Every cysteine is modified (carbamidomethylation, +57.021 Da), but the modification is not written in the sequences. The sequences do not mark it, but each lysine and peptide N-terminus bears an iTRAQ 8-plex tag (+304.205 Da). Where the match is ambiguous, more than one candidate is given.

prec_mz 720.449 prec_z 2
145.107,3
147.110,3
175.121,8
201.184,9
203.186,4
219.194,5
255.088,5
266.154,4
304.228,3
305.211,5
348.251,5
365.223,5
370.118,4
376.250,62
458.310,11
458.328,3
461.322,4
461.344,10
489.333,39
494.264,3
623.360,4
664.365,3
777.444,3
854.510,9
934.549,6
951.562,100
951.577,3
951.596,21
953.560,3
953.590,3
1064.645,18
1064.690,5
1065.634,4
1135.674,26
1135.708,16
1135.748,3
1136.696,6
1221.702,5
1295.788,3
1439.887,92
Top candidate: AIPPAVEGLLR - 0.99
Modifications: only the fixed ones
Chemical formula: C59[13C]7H114N17[15N]O17
Share of listed intensity explained: 69%
Backbone bonds with an ion: 5 of 10
Precursor neutral mass: 1438.883 Da
Explained peaks: y9 at 951.562; precursor at 1439.887; b1 at 376.250; b2 at 489.333; y10 at 1064.645; y4 at 458.310; a2 at 461.344; y8 at 854.510; y1 at 175.121; a1 at 348.251; intact tag at 305.211; internal PPAVE at 494.264

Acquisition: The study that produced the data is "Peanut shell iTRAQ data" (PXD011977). The biological source of the sample is Arachis hypogaea. Sample details: run type: fraction series; material: shell; extract: high-pH reversed-phase peptide fraction; itraq channels: mixed treatment conditions. Proteolytic enzyme: trypsin. Spectra from TripleTOF 5600.